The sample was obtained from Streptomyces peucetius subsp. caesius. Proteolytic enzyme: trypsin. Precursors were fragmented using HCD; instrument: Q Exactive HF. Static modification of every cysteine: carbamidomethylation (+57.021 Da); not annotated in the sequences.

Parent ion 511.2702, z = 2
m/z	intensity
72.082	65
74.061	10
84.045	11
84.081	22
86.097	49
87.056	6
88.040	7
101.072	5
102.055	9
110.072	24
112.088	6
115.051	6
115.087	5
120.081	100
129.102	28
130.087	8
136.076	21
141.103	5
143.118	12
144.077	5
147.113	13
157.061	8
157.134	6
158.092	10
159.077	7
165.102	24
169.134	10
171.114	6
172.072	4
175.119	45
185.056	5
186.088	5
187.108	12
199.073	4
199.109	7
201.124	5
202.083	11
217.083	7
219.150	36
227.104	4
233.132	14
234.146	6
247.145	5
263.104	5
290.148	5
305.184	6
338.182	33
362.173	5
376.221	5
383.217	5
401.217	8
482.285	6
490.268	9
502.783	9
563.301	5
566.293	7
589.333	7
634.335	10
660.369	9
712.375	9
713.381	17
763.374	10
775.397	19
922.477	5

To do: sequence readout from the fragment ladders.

The 2+ precursor ion, m/z 511.2702, has neutral mass 1020.526 Da.

y series read C-terminus first; origin at water plus a proton (19.018):
y1 147.113: +128.095 = K
y2 234.146: +87.033 = S
y3 305.184: +71.038 = A
y4 376.221: +71.037 = A
y5 490.268: +114.047 = N
y6 589.333: +99.065 = V
y7 660.369: +71.036 = A
y8 775.397: +115.028 = D
y9 922.477: +147.080 = F
Intact peptide (MH+) less the final y ion: 99.06 = V

The b series is read from the N-terminus and starts from a proton (1.007):
b2 247.145: +246.138 = a mass that would fit F + V
b3 362.173: +115.028 = D

The spectrum matches VFDAVNAASK, whose calculated mass is 1020.524 Da.

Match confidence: 0.99
Marked peaks: {"72.08": "imm V", "84.08": "imm K-NH3", "87.06": "imm N", "88.04": "imm D", "120.08": "imm F", "129.10": "y1-H2O", "130.09": "y1-NH3", "147.11": "y1", "219.15": "a2", "234.15": "y2", "247.15": "b2", "305.18": "y3", "362.17": "b3", "376.22": "y4", "490.27": "y5", "589.33": "y6", "660.37": "y7", "775.40": "y8", "922.48": "y9"}